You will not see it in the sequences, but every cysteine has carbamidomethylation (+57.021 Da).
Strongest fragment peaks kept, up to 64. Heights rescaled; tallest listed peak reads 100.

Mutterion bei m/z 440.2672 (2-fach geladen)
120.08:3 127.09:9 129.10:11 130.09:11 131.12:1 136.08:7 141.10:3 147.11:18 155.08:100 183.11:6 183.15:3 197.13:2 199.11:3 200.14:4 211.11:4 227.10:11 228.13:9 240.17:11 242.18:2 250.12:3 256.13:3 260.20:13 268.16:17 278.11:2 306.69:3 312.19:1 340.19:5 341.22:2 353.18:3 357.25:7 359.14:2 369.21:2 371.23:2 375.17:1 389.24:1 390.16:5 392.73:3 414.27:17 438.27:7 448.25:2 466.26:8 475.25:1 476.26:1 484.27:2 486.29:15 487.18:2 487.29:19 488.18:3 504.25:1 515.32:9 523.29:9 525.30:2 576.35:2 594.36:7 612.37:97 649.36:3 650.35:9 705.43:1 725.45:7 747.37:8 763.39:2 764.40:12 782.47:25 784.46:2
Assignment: PGIPTGPIK
Confidence: firm, 99%
Chemical formula: C41H70N10O11 | Monoisotopic mass: 878.5226 Da | Mass error: -3.1 ppm | Intensity explained: 71% | Bonds covered: 8 of 8 | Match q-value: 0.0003 | Source protein: Titin (Ttn, A2ASS6) | Position in protein: 21865-21873 | Measured neutral mass: 878.520 Da | Residues the ladder does not order: none
Peak labels: a2+ (127.09), y1-H2O+ (129.10), y1-NH3+ (130.09), y1+ (147.11), b2+ (155.08), internal-PT (199.11), a3+ (240.17), y2-H2O+ (242.18), internal-PTG (256.13), y2+ (260.20), b3+ (268.16), y6++ (306.69), internal-IPT (312.19), internal-PTGP (353.18), y3+ (357.25), internal-GIPT (369.21), y4+ (414.27), a5+ (438.27), b5-H2O+ (448.25), b5+ (466.26), y5+ (515.32), b6+ (523.29), y6-H2O+ (594.36), y6+ (612.37), y7+ (725.45), y8+ (782.47)

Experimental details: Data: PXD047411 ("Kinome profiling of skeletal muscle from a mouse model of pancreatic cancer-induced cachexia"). Species sampled: Mus musculus. The peptides result from digestion with trypsin. Measured on Q Exactive HF (HCD).